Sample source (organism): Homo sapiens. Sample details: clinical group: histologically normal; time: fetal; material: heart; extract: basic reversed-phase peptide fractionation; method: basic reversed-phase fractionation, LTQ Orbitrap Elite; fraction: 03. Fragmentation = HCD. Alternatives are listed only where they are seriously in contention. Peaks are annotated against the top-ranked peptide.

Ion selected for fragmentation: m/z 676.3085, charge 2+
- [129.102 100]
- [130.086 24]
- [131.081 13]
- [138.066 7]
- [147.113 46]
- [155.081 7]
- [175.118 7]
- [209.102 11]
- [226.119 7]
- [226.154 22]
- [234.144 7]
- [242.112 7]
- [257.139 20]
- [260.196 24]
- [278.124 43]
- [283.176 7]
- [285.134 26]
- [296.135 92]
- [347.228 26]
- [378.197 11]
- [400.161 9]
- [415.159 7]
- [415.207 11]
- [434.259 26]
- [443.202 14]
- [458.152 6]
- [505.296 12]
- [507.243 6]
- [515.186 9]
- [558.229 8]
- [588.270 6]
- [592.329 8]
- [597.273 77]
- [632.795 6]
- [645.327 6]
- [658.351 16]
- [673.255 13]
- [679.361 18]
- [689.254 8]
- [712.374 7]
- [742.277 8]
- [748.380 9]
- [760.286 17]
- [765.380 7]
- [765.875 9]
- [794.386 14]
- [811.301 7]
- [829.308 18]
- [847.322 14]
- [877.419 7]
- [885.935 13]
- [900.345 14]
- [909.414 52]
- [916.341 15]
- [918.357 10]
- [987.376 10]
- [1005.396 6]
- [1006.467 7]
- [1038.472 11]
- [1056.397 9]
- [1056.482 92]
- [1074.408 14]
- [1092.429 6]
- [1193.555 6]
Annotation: 147.11 = y1, 260.20 = y2, 347.23 = y3, 434.26 = y4, 505.30 = y5, 592.33 = y6, 679.36 = y7, 794.39 = y8, 909.41 = y9, 1056.48 = y10, 597.27 = y11(2+), 632.80 = y12(2+), 296.14 = b3, 443.20 = b4, 558.23 = b5, 673.26 = b6, 760.29 = b7, 847.32 = b8, 918.36 = b9, 1005.40 = b10, 1092.43 = b11, 129.10 = y1-H2O, 130.09 = y1-NH3, 1038.47 = y10-H2O, 588.27 = y11-H2O(2+), 278.12 = b3-H2O, 742.28 = b7-H2O, 829.31 = b8-H2O, 415.16 = b8-H2O(2+), 900.35 = b9-H2O, 987.38 = b10-H2O, 1074.41 = b11-H2O, 131.08 = a2, 415.21 = a4, 209.10 = internal AH, 257.14 = internal HF-CO, 285.13 = internal HF, 400.16 = internal HFD, 515.19 = internal HFDD
Possible sequences:
#1 SAHFDDSSASSLK (0.99)
Mods: none; Calculated mass: 1350.6052 Da; Precursor mass error: -2.0 ppm; From protein: Core histone macro-H2A.2 (MACROH2A2, Q9P0M6); Taxon: Homo sapiens